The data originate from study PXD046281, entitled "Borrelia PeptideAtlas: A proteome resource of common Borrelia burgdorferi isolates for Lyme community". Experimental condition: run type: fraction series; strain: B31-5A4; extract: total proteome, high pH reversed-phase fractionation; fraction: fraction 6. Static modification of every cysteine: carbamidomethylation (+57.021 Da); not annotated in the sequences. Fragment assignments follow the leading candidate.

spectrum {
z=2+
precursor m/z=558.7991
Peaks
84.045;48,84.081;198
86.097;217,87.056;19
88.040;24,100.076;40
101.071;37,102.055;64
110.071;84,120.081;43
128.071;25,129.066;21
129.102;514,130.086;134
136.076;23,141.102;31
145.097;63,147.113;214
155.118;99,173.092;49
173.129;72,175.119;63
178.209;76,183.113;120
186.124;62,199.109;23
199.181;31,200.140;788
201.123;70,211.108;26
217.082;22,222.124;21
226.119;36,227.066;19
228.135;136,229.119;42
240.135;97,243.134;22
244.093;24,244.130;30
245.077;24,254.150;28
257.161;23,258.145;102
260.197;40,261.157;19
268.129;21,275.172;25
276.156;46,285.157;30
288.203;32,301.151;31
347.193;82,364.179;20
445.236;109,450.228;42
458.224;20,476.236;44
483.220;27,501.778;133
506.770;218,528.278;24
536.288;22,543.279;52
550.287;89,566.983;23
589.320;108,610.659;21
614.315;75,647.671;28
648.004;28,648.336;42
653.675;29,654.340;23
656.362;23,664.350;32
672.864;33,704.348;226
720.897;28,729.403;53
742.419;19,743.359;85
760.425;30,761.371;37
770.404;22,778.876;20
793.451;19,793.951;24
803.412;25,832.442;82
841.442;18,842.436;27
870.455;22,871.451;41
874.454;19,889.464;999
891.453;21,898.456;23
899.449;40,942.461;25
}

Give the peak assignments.
147.113 y1 +K
476.236 y4 +DDV
589.320 y5 +I
704.348 y6 +N[Deamidated]
832.442 y7 +K
889.464 y8 +G
445.236 y8²⁺
501.778 y9²⁺ +L
228.135 b2 +NL
285.157 b3 +G
528.278 b5 +KN[Deamidated]
129.102 y1-H2O
130.086 y1-NH3
458.224 y4-H2O
871.451 y8-H2O
211.108 b2-NH3
268.129 b3-NH3
87.056 a1
200.140 a2
257.161 a3
550.287 precursor-NH3²⁺
186.124 GK internal
201.123 N[Deamidated]I-CO internal
229.119 N[Deamidated]I internal
244.130 KN[Deamidated] internal
301.151 GKN[Deamidated] internal
84.081 K-NH3 immonium
86.097 L/I immonium
88.040 D immonium

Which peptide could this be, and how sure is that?
NLGKN[Deamidated]IDDVK (98%)

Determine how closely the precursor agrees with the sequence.
Calc. m/z 558.7984, error +1.2 ppm.

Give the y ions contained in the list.
y1, y4, y5, y6, y7, y8 and y9.